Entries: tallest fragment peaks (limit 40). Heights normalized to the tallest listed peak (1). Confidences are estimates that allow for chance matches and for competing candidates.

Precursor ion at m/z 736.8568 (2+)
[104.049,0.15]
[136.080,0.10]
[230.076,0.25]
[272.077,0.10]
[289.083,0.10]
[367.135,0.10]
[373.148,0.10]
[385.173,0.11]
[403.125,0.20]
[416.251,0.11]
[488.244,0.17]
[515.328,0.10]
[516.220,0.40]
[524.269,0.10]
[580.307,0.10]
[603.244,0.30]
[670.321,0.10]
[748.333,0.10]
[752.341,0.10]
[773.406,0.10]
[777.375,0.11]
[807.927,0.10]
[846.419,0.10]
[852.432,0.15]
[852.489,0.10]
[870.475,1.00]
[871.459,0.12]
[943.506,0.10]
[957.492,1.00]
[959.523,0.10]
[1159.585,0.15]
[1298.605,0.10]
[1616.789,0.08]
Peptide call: (+42.01)-MDNLSPEEVQLR (confidence 0.99)
Modifications: acetylation on the N-terminus | Precursor mass error: +0.9 ppm | Protein match: Synaptosomal-associated protein 23 (Snap23, O09044) | Position in protein: 1-12
Peaks accounted for:
y(8)	957.49
y(7)	870.48
b(4)	516.22
b(5)	603.24
internal DN	230.08
b(3)	403.13
b(2)	289.08
y(4)	515.33
y(6)	773.41
b(11)	1298.61

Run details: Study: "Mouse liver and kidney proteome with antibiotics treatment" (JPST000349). The sample analysed here came from Mus musculus. Cleaved with trypsin. Data were collected on TripleTOF 5600.